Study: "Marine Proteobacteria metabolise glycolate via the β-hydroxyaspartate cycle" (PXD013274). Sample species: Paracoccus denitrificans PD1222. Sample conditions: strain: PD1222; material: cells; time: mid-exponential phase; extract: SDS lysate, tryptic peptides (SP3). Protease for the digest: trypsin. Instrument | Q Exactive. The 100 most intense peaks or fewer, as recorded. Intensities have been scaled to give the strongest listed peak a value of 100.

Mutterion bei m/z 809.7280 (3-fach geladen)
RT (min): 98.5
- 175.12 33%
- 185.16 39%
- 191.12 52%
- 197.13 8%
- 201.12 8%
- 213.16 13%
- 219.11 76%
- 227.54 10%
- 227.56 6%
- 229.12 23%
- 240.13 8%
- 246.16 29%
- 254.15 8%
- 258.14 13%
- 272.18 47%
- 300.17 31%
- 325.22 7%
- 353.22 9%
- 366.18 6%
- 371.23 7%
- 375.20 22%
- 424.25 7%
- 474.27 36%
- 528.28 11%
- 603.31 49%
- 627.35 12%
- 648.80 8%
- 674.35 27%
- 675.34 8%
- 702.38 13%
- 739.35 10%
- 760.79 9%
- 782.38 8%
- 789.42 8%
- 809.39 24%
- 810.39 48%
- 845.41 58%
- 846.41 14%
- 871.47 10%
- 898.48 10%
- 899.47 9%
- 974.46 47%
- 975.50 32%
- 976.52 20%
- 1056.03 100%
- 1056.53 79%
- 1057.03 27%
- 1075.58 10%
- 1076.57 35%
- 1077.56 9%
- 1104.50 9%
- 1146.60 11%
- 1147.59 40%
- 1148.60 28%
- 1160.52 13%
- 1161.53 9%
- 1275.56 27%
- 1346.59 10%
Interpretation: WIVEVVDGLAANGEEGNAEVEAR, firm, 99%
Chemical formula: C104H163N29O38; Precursor error: -3.8 ppm; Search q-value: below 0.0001; Organism: Paracoccus denitrificans; Precursor neutral mass: 2426.162 Da; Order not shown by the fragments: W1-I2, V3-E4, V6-N12, G13-E14, G16-N17
Matched peaks: 175.12 y1, 246.16 y2, 375.20 y3, 474.27 y4, 603.31 y5, 674.35 y6, 845.41 y8, 974.46 y9, 1160.52 y11, 300.17 b2, 528.28 b4, 627.35 b5, 272.18 a2, 675.34 y6 iso1, 846.41 y8 iso1